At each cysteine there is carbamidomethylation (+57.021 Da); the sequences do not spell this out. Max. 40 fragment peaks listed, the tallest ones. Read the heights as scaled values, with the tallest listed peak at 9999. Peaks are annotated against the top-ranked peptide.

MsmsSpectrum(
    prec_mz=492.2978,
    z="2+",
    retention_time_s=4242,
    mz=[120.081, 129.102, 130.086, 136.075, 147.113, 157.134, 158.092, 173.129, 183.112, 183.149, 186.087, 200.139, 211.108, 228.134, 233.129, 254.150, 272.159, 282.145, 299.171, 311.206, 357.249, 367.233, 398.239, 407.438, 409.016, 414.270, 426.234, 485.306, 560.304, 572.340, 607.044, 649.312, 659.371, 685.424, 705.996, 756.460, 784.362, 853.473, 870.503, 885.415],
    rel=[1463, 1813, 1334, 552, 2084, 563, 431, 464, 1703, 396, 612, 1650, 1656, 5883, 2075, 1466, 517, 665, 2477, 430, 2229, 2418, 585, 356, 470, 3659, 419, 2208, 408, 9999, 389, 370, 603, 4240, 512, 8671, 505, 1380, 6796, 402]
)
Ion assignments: 572.340 y_6, 756.460 y_8, 870.503 y_9, 228.134 b_2, 685.424 y_7, 414.270 y_4, 299.171 b_3, 357.249 y_3, 485.306 y_5, 147.113 y_1, 129.102 y_1-H2O, 211.108 b_2-NH3, 200.139 a_2, 254.150 ALS-H2O internal, 853.473 y_9-NH3, 130.086 y_1-NH3, 282.145 b_3-NH3, 186.087 NA internal, 272.159 ALS internal, 158.092 NA-CO internal
Sequence: INALSAGPIK (prob. 0.99)
Modifications: none; Molecular formula: C44H78N12O13; Precursor error: -0.1 ppm; Share of listed intensity explained: 80%; Backbone bonds with an ion: 8 of 9; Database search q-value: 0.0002; Measured neutral mass: 982.581 Da; Order taken from the database: P8-I9

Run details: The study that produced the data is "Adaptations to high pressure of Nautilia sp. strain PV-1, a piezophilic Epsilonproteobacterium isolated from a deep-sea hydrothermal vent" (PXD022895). Derived from Nautilia sp. PV-1. Sample conditions: strain: PV-1; material: cells; genome: NZ_CP026530. Digestion of the proteins employed trypsin. The instrument was Q Exactive HF.